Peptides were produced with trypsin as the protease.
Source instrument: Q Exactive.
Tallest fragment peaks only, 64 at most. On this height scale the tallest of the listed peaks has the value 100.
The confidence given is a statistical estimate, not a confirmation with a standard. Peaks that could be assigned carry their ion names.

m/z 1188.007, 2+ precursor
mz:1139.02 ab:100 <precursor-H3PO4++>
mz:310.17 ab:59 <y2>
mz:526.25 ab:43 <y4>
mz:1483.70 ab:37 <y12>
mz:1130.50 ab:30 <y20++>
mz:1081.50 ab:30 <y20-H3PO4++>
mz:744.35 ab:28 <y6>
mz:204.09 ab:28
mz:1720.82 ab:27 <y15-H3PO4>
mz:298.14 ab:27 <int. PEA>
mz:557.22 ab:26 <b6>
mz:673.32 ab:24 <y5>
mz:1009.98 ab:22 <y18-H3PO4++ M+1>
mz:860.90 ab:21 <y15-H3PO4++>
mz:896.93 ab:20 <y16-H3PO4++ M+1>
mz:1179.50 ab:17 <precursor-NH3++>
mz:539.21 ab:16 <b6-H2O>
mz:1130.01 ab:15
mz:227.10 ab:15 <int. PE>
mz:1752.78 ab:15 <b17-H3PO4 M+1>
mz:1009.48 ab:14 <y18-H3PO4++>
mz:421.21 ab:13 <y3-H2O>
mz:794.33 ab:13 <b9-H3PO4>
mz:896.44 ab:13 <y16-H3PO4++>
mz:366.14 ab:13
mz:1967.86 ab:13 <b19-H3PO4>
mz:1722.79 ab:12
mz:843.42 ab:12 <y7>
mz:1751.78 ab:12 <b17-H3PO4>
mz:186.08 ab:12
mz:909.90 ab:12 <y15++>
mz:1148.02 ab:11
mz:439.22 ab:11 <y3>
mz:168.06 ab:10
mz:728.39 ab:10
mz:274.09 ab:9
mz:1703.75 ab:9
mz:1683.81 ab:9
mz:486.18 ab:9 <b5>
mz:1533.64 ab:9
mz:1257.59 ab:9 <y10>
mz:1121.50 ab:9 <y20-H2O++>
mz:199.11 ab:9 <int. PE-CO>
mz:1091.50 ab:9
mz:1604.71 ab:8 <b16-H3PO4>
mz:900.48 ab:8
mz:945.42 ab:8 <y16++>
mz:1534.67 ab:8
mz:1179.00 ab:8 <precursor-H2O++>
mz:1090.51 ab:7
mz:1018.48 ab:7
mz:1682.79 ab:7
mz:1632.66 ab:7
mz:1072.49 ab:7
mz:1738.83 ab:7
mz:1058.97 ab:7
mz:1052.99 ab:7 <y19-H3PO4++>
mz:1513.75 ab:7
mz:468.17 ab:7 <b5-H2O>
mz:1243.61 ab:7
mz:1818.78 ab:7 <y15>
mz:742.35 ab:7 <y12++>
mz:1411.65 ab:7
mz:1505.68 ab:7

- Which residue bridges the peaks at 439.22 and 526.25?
  The difference is 87.03, which corresponds to serine (S), residue mass 87.03.

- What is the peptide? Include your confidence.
  1. DGSPEAPAS(ph)PEREEVAFSEYK, probability 99%

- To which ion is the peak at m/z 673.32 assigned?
  The peak at m/z 673.32 is assigned to y5, which represents the last 5 residues (FSEYK), charge 1+.

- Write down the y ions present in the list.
  y2, y3, y4, y5, y6, y7, y10, y12, y15, y16 and y20.

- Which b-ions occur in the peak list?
  b5 and b6.

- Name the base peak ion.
  Ion: precursor-H3PO4++. m/z: 1139.02. Corresponds to the whole peptide after loss of phosphoric acid.